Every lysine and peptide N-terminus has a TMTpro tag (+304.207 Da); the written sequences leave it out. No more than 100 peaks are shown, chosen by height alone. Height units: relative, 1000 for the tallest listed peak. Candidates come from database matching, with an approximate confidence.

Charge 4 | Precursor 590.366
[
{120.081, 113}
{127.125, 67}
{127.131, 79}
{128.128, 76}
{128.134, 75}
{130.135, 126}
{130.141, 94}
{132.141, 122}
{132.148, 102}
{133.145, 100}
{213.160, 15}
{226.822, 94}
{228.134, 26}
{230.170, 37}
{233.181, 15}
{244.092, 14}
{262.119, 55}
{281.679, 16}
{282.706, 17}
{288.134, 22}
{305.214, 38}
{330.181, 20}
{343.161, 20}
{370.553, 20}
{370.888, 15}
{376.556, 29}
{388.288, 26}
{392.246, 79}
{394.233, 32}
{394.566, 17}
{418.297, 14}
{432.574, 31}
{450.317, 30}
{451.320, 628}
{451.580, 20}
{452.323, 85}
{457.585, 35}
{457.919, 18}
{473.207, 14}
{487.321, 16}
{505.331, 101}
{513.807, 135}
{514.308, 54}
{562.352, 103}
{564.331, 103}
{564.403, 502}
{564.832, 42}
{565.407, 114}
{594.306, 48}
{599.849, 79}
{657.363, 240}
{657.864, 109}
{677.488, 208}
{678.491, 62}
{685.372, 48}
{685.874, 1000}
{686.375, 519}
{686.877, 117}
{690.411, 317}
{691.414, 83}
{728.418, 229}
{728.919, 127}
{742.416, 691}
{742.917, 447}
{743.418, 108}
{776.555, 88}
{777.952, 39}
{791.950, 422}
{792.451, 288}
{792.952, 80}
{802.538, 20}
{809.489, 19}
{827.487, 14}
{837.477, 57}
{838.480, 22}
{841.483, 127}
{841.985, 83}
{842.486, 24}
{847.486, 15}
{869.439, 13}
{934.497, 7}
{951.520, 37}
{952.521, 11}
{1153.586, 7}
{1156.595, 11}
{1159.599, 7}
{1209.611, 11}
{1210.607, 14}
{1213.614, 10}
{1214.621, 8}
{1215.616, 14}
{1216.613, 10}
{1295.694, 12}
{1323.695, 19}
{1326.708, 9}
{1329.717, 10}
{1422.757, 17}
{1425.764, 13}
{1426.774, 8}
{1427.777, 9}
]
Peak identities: 451.320 = y1, 564.403 = y2, 282.706 = y2++, 677.488 = y3, 776.555 = y4, 392.246 = b1, 594.306 = b3, 513.807 = b4++, 564.331 = b5++, 599.849 = b6++, 657.363 = b7++, 685.874 = b8++, 742.416 = b9++, 791.950 = b10++, 841.483 = b11++, 213.160 = int IV, 244.092 = int AN[+0.9840]G, 305.214 = intact tag, 127.125 = reporter, 127.131 = reporter, 128.128 = reporter, 128.134 = reporter, 130.135 = reporter, 130.141 = reporter, 132.141 = reporter, 132.148 = reporter, 133.145 = reporter, 452.323 = y1 isotope, 514.308 = b4++ isotope, 564.832 = b5++ isotope, 565.407 = y2 isotope, 657.864 = b7++ isotope, 678.491 = y3 isotope, 686.375 = b8++ isotope, 686.877 = b8++ 2nd isotope, 742.917 = b9++ isotope, 743.418 = b9++ 2nd isotope, 792.451 = b10++ isotope, 792.952 = b10++ 2nd isotope, 841.985 = b11++ isotope, 842.486 = b11++ 2nd isotope
First choice: SSDKTAN[+0.9840]GIVVLIK
Chance of being right: 0.99
Runners-up: none found
Chemical formula: C87[13C]21H187N19[15N]6O31
Calculated monoisotopic mass: 2357.4351 Da
Explained intensity: 77%
Cleavages seen: 12 of 13
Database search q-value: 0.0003
Protein match: Large ribosomal subunit protein bL25 (rplY, Q6MJR4)
Protein's organism: Bdellovibrio bacteriovorus
Neutral mass: 2357.435 Da

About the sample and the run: Proteins were proteolysed with trypsin. Run on Orbitrap Fusion Lumos.